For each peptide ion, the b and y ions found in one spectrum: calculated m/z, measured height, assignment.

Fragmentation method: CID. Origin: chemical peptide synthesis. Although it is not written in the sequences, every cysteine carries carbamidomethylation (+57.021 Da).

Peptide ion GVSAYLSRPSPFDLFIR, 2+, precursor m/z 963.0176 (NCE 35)
288.203	1	y2
417.727	1	b8^2
435.271	2	y3
478.230	3	b5
548.355	65	y4
558.296	2	b11^2
591.314	2	b6
663.382	3	y5
667.864	3	y11^2
678.346	2	b7
724.406	4	y12^2
745.886	5	b14^2
810.451	2	y6
819.420	6	b15^2
834.447	15	b8
841.457	2	y14^2
875.962	2	b16^2
884.973	5	y15^2
907.504	4	y7
931.500	5	b9
934.507	11	y16^2
994.536	2	y8
1018.532	3	b10
1091.588	40	y9
1247.690	1	y10
1262.653	3	b12
1377.680	100	b13
1447.806	1	y12
1490.764	4	b14
1637.832	6	b15
1750.916	14	b16

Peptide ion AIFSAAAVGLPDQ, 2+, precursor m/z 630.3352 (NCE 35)
262.103	3	y2
359.156	89	y3
419.229	1	b4
472.240	14	y4
490.266	3	b5
529.262	98	y5
561.303	15	b6
699.367	16	y7
731.409	100	b8
770.404	9	y8
788.430	9	b9
841.441	3	y9
901.514	50	b10
928.473	4	y10
1113.594	3	b12

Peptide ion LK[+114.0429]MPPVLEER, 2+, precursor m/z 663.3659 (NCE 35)
304.162	4	y2
356.229	22	b2
420.235	2	y7^2
433.204	2	y3
485.755	1	y8^2
487.270	63	b3
546.288	5	y4
584.322	2	b4
606.824	12	y9^2
645.357	8	y5
742.409	4	y6
780.444	3	b6
839.462	100	y7
893.528	2	b7
970.503	69	y8
1022.570	3	b8
1151.613	1	b9

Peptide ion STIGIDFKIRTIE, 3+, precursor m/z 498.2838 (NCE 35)
189.087	9	b2
380.240	2	y6^2
453.774	61	y7^2
472.277	3	b5
511.287	2	y8^2
567.830	5	y9^2
587.304	3	b6
596.340	51	y10^2
631.377	3	y5
652.882	100	y11^2
673.396	4	b12^2
703.406	3	y12^2

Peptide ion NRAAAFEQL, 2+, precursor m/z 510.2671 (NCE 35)
242.635	11	b5^2
260.160	12	y2
271.151	8	b2
316.169	1	b6^2
342.188	3	b3
380.690	28	b7^2
389.203	26	y3
413.226	22	b4
444.720	100	b8^2
453.246	5	y8^2
484.263	32	b5
536.271	15	y4
607.309	11	y5
631.331	48	b6
678.346	3	y6
749.383	7	y7
760.374	35	b7
888.432	11	b8

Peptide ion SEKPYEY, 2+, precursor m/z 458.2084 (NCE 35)
182.081	53	y1
217.082	19	b2
311.124	3	y2
345.177	4	b3
367.671	11	b6^2
571.240	15	y4
605.293	12	b5
699.335	46	y5
734.336	100	b6

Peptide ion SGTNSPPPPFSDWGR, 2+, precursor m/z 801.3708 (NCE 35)
360.151	2	b4
418.220	9	y3
432.704	1	y7^2
447.183	9	b5
481.230	8	y8^2
529.756	5	y9^2
533.247	4	y4
544.236	4	b6
578.283	100	y10^2
620.279	4	y5
621.799	4	y11^2
641.289	4	b7
678.820	4	y12^2
729.344	3	y13^2
738.342	5	b8
757.855	5	y14^2
767.347	2	y6
864.400	6	y7
961.453	14	y8
982.463	3	b10
1058.505	30	y9
1069.495	2	b11
1155.558	82	y10
1184.522	5	b12
1242.590	9	y11
1370.601	2	b13
1427.623	1	b14

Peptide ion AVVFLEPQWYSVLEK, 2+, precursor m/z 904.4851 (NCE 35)
270.181	1	b3
389.239	6	y3
417.250	4	b4
488.308	1	y4
530.334	10	b5
575.340	8	y5
659.376	31	b6
738.403	5	y6
769.898	13	y12^2
819.432	10	y13^2
884.488	2	b8
924.483	4	y7
1052.541	2	y8
1070.567	4	b9
1149.594	100	y9
1233.630	5	b10
1278.636	42	y10
1320.662	1	b11
1391.721	13	y11
1419.731	3	b12
1532.815	2	b13
1538.789	5	y12
1661.857	2	b14

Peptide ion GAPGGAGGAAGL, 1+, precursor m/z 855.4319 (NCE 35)
445.241	2	y6
468.220	3	b7
525.242	2	b8
573.299	1	y8
596.279	8	b9
630.321	1	y9
667.316	21	b10
724.337	9	b11
727.373	100	y10

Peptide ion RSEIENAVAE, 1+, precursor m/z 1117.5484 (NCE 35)
373.183	16	b3
486.267	7	b4
615.310	78	b5
632.289	12	y6
729.353	31	b6
800.390	23	b7
899.458	43	b8
961.447	3	y9
970.495	100	b9

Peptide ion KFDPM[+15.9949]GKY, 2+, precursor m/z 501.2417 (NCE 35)
182.081	5	y1
244.629	2	b4^2
276.171	5	b2
310.176	2	y2
363.660	2	y6^2
367.198	5	y3
391.198	93	b3
410.705	5	b7^2
437.194	2	y7^2
611.286	100	y5
635.286	15	b5
692.307	14	b6
726.313	14	y6
820.402	14	b7
873.381	33	y7

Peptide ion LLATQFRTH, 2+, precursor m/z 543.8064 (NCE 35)
156.077	8	y1
227.175	21	b2
257.124	5	y2
280.651	2	y4^2
298.213	8	b3
344.680	5	y5^2
395.204	19	y6^2
399.260	8	b4
413.226	24	y3
415.748	8	b7^2
430.722	100	y7^2
466.272	11	b8^2
487.264	43	y8^2
527.319	42	b5
560.294	46	y4
674.387	12	b6
688.353	32	y5
789.400	31	y6
830.488	12	b7
860.437	57	y7
931.536	20	b8
973.521	1	y8

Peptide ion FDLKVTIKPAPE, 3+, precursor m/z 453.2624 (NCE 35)
148.060	7	y1
245.113	54	y2
263.103	35	b2
302.179	4	b5^2
327.695	4	y6^2
352.703	15	b6^2
376.187	6	b3
378.219	7	y7^2
409.245	4	b7^2
413.203	13	y4
427.753	2	y8^2
473.292	4	b8^2
491.800	7	y9^2
504.282	4	b4
521.818	4	b9^2
541.298	31	y5
548.342	89	y10^2
557.337	100	b10^2
603.350	9	b5
605.856	81	y11^2
654.382	19	y6
704.398	13	b6
755.430	7	y7
817.482	22	b7
854.498	6	y8

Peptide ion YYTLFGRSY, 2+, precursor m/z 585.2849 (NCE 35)
182.081	5	y1
269.113	11	y2
327.134	40	b2
422.222	3	y7^2
425.214	8	y3
428.182	23	b3
451.232	1	b7^2
482.236	61	y4
494.748	9	b8^2
503.753	5	y8^2
541.266	15	b4
629.304	72	y5
688.334	21	b5
742.388	31	y6
745.356	3	b6
843.436	100	y7
901.457	22	b7
988.489	15	b8
1006.499	3	y8